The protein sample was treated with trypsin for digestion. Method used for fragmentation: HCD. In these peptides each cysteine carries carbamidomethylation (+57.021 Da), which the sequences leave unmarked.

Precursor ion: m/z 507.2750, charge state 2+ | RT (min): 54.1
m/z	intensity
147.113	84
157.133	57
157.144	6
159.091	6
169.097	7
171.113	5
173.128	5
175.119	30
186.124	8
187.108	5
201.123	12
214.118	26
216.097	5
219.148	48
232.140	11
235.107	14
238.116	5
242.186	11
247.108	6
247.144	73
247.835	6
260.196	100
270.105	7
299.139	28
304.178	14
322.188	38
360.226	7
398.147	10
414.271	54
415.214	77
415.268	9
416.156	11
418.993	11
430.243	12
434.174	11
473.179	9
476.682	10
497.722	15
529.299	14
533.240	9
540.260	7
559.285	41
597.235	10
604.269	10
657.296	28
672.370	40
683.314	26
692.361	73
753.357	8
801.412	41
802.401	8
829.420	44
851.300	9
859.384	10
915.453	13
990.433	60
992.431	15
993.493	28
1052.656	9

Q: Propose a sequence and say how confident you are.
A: AIHYN(+0.98)GPLK
Posterior probability: 0.99
Other contenders: none in contention

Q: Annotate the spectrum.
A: y1+ at 147.113, a2+ at 157.133, y2-H2O+ at 242.186, y2+ at 260.196, b3-H2O+ at 304.178, b3+ at 322.188, y4+ at 414.271, y7++ at 415.214, int HYN(+0.98) at 416.156, int HYN(+0.98)G at 473.179, y5+ at 529.299, b6+ at 657.296, y6+ at 692.361, y7+ at 829.420